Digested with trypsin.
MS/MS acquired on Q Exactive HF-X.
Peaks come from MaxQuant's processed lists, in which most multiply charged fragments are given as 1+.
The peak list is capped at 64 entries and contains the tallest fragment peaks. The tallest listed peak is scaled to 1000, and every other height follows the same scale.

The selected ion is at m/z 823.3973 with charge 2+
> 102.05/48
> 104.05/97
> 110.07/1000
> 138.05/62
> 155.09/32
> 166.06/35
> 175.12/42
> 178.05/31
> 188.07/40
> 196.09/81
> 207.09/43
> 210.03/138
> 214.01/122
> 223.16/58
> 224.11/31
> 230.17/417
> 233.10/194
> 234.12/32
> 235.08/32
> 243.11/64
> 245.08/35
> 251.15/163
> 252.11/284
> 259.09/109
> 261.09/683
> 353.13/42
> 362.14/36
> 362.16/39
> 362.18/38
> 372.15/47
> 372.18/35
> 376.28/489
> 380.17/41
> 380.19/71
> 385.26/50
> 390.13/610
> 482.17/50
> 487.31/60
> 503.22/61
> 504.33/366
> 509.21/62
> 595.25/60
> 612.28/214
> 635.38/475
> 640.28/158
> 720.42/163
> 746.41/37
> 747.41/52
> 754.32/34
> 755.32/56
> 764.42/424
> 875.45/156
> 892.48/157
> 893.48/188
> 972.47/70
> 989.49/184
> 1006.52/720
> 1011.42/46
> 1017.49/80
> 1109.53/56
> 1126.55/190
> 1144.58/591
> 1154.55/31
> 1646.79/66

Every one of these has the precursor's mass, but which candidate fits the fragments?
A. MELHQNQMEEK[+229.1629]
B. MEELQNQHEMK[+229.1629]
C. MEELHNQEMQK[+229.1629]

Result: C, MEELHNQEMQK[+229.1629]. Tally of matched b and y ions: 2 for A, 4 for B and 12 for C.

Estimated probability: 0.99
Marked peaks: 376.28: y1 | 504.33: y2 | 635.38: y3 | 764.42: y4 | 892.48: y5 | 1006.52: y6 | 261.09: b2 | 390.13: b3 | 503.22: b4 | 640.28: b5 | 754.32: b6 | 1011.42: b8 | 487.31: y2-NH3 | 746.41: y4-H2O | 875.45: y5-NH3 | 989.49: y6-NH3 | 1126.55: y7-NH3 | 233.10: a2 | 362.14: a3 | 612.28: a5 | 223.16: internal-LH-CO | 224.11: internal-HN-CO | 243.11: internal-NQ | 251.15: internal-LH | 252.11: internal-HN | 259.09: internal-EE | 362.18: internal-ELH-H2O | 372.15: internal-NQE | 372.18: internal-EEL | 380.17: internal-HNQ | 380.19: internal-ELH | 509.21: internal-HNQE | 102.05: Imm-E | 104.05: Imm-M | 110.07: Imm-H | 230.17: whole tag